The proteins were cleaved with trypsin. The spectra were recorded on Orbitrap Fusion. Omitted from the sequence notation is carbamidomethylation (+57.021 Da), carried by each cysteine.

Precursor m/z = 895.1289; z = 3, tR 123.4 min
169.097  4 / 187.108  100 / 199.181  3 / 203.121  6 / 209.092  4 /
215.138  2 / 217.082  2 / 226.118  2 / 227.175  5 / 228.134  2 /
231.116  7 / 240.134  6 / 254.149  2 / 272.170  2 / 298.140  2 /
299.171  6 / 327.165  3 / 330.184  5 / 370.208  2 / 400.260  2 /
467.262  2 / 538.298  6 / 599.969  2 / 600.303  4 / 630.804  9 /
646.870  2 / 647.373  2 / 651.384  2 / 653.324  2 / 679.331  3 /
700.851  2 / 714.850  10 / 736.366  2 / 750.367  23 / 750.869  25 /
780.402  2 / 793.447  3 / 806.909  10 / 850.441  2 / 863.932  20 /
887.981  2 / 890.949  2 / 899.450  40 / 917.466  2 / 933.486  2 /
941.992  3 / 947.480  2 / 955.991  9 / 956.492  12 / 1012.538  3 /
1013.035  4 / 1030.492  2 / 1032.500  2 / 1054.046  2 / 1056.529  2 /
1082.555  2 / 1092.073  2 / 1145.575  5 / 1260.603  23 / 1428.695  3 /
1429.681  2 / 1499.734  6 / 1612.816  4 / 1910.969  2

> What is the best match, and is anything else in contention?
MVVIAEHHDIDPAAINAILTGVSEPA
Confidence in the match: 0.99

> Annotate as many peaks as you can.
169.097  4 y2-H2O / 187.108  100 y2 / 199.181  3 int(IL-CO) / 203.121  6 a2 / 209.092  4 ? /
215.138  2 int(LT) / 217.082  2 int(SE) / 226.118  2 ? / 227.175  5 int(IL) / 228.134  2 int(IN) /
231.116  7 b2 / 240.134  6 int(PAA) / 254.149  2 ? / 272.170  2 ? / 298.140  2 y3-H2O /
299.171  6 int(AIN) / 327.165  3 ? / 330.184  5 b3 / 370.208  2 int(AAIN) / 400.260  2 ? /
467.262  2 int(PAAIN) / 538.298  6 int(PAAINA) / 599.969  2 ? / 600.303  4 ? / 630.804  9 b11++ /
646.870  2 ? / 647.373  2 ? / 651.384  2 ? / 653.324  2 ? / 679.331  3 b12++ /
700.851  2 ? / 714.850  10 b13++ / 736.366  2 ? / 750.367  23 b14++ / 750.869  25 b14++ M+1 /
780.402  2 b7 / 793.447  3 ? / 806.909  10 b15++ / 850.441  2 ? / 863.932  20 b16++ /
887.981  2 ? / 890.949  2 ? / 899.450  40 b17++ / 917.466  2 b8 / 933.486  2 ? /
941.992  3 ? / 947.480  2 b18-NH3++ / 955.991  9 b18++ / 956.492  12 b18++ M+1 / 1012.538  3 b19++ /
1013.035  4 b19++ M+1 / 1030.492  2 ? / 1032.500  2 b9 / 1054.046  2 b20-H2O++ / 1056.529  2 ? /
1082.555  2 b21-H2O++ / 1092.073  2 ? / 1145.575  5 b10 / 1260.603  23 b11 / 1428.695  3 b13 /
1429.681  2 ? / 1499.734  6 b14 / 1612.816  4 b15 / 1910.969  2 b18

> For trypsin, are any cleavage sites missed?
Count: 0.